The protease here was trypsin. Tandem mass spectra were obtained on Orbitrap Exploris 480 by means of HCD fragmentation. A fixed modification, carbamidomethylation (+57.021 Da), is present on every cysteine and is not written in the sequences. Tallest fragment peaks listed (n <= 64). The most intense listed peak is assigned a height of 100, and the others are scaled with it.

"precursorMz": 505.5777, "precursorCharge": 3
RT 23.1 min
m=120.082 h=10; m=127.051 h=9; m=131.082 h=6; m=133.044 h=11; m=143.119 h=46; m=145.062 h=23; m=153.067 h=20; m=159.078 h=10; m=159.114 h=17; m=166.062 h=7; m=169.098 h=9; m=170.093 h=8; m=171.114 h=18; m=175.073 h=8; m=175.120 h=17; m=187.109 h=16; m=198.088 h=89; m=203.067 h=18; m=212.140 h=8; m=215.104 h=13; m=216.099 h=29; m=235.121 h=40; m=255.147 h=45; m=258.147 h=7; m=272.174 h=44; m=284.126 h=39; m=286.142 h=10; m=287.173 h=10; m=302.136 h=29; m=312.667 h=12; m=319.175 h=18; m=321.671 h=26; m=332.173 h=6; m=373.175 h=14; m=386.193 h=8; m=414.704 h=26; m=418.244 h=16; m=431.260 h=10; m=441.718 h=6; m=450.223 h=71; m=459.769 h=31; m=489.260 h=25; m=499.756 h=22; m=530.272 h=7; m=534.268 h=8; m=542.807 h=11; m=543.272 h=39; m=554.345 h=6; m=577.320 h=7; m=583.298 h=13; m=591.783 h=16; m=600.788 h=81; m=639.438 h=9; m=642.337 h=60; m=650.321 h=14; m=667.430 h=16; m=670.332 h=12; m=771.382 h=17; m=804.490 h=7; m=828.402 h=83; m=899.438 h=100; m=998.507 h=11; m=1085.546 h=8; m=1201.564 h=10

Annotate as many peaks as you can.
175.120 is y1 +R | 319.175 is y3 +SG | 418.244 is y4 +V | 642.337 is y6 +HS | 321.671 is y6^2 | 771.382 is y7 +E | 386.193 is y7^2 | 828.402 is y8 +G | 414.704 is y8^2 | 899.438 is y9 +A | 450.223 is y9^2 | 998.507 is y10 +V | 499.756 is y10^2 | 1085.546 is y11 +S | 543.272 is y11^2 | 600.788 is y12^2 +D | 650.321 is y13^2 +V | 145.062 is b2 +GS | 216.099 is b3 +A | 312.667 is y6-18^2 | 534.268 is y11-18^2 | 591.783 is y12-18^2 | 127.051 is b2-18 | 198.088 is b3-18 | 131.082 is int SA-28 | 143.119 is int AV-28 | 159.078 is int SA | 159.114 is int SV-28 | 169.098 is int SV-18 | 171.114 is int AV | 175.073 is int DS-28 | 187.109 is int SV | 203.067 is int DS | 215.104 is int VD | 258.147 is int SAV | 284.126 is int VDS-18 | 286.142 is int AVD | 302.136 is int VDS | 373.175 is int SAVD

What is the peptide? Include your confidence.
GSAVDSVAGEHSVSGR
Probability: 99%
Could also be: n/a

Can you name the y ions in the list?
y1, y3, y4, y6, y7, y8, y9, y10, y11, y12 and y13.

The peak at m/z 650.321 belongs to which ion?
Ion: y13^2. m/z: 650.321. Corresponds to the last 13 residues (VDSVAGEHSVSGR), charge 2+.

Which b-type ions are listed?
b2 and b3.

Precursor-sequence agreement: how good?
The mass error is -0.5 ppm, as the calculated m/z is 505.5780.